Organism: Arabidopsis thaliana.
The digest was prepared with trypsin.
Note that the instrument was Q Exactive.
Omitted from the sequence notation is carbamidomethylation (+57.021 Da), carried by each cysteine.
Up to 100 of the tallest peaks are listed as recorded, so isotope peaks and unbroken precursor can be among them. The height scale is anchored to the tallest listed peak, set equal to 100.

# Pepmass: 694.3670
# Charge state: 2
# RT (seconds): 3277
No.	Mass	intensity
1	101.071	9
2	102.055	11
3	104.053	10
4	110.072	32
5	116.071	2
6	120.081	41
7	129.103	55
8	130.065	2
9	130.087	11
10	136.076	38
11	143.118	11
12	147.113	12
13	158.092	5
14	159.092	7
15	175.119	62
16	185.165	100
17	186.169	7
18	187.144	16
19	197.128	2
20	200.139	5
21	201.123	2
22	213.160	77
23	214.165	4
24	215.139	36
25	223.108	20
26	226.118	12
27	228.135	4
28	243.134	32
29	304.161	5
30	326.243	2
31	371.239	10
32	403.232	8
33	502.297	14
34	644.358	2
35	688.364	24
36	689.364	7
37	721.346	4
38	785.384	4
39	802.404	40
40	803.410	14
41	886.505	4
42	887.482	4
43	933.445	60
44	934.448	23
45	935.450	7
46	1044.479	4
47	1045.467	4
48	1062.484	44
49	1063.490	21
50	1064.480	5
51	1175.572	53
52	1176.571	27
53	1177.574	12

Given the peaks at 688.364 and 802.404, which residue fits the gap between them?
The step is 114.040; asparagine (N) has residue mass 114.043 and matches it.

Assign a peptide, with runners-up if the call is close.
LVLEMNGEVVER (confident)

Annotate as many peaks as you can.
E immonium at 102.055, M immonium at 104.053, y_1-17 at 158.092, y_1 at 175.119, a_2 at 185.165, a_2 13C at 186.169, b_2 at 213.160, b_2 13C at 214.165, int. LE-28 at 215.139, int. LE at 243.134, y_2 at 304.161, b_3 at 326.243, y_3 at 403.232, y_4 at 502.297, y_6 at 688.364, y_6 13C at 689.364, y_7-17 at 785.384, y_7 at 802.404, y_7 13C at 803.410, y_8 at 933.445, y_8 13C at 934.448, y_8 13C2 at 935.450, y_9-18 at 1044.479, y_9-17 at 1045.467, y_9 at 1062.484, y_9 13C at 1063.490, y_10 at 1175.572, y_10 13C at 1176.571, y_10 13C2 at 1177.574

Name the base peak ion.
m/z 185.165 is a_2: the first 2 residues (LV), charge 1+, minus CO.

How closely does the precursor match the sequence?
The calculated m/z is 694.3661, so the error is +1.3 ppm.